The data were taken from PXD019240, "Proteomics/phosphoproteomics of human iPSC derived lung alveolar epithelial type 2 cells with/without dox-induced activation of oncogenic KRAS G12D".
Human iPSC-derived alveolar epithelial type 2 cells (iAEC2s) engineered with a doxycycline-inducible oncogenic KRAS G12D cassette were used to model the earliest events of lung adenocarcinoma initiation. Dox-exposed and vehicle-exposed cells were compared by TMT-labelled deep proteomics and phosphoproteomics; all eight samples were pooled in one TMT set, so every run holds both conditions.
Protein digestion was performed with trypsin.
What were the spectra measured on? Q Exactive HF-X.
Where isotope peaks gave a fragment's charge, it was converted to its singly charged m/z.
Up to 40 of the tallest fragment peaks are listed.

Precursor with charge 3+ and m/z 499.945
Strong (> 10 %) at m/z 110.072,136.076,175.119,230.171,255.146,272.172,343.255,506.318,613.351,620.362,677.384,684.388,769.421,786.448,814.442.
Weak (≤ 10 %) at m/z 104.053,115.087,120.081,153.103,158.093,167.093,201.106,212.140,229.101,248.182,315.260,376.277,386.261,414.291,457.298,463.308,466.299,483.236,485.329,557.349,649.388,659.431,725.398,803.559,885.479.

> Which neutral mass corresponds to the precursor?
Mass (neutral) 1496.813 Da, computed as (m/z − 1.00728) × 3.

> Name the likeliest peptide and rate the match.
[TMT6plex]-LYNGHALPMPR
Posterior probability: 0.99

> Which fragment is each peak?
104.053	immonium M
110.072	immonium H
136.076	immonium Y
158.093	y1-NH3
175.119	y1
201.106	internal-PM-CO
229.101	internal-PM
230.171	tag ion
255.146	y2-NH3
272.172	y2
315.260	a1
343.255	b1
483.236	y4-NH3
506.318	b2
613.351	y5
620.362	b3
649.388	a4
677.384	b4
684.388	y6
786.448	a5
814.442	b5
885.479	b6

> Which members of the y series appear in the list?
y1, y2, y5 and y6.

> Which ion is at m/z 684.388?
Identity of m/z 684.388: y6 - the last 6 residues (ALPMPR), charge 1+.

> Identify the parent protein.
Peroxidasin homolog (PXDN, Q92626), residues 786 to 796.